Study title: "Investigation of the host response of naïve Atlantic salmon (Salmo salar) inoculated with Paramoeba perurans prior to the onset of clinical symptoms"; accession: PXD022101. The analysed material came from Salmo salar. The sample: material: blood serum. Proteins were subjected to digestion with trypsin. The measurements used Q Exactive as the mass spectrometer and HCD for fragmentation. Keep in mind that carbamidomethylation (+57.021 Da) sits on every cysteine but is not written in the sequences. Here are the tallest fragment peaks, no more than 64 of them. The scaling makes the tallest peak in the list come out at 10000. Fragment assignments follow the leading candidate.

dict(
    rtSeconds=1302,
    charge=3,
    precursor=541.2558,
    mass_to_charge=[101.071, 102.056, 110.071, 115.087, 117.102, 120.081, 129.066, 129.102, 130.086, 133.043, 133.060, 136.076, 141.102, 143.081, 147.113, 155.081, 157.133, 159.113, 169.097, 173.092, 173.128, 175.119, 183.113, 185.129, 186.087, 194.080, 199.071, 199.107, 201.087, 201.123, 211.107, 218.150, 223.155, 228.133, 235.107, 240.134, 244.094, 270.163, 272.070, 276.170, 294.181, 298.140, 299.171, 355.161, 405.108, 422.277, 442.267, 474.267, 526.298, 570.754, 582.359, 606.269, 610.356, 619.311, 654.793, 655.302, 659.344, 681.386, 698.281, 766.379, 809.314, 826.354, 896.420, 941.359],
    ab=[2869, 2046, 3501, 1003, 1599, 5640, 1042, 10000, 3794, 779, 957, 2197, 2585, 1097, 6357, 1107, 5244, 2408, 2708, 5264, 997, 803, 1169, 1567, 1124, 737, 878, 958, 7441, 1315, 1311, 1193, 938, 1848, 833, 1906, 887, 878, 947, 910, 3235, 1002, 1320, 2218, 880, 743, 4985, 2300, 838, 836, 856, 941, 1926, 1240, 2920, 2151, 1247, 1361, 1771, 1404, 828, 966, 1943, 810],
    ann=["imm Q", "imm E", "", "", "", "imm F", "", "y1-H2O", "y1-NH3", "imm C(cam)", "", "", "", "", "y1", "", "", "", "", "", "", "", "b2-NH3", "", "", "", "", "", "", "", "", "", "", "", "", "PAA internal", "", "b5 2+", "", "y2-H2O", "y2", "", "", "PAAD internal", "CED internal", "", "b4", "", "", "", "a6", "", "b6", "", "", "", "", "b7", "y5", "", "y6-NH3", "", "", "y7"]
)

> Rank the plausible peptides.
KAELPAADQCEDFK, probability 99%

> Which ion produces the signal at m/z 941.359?
The signal at m/z 941.359 is annotated y7: the last 7 residues (DQCEDFK), charge 1+.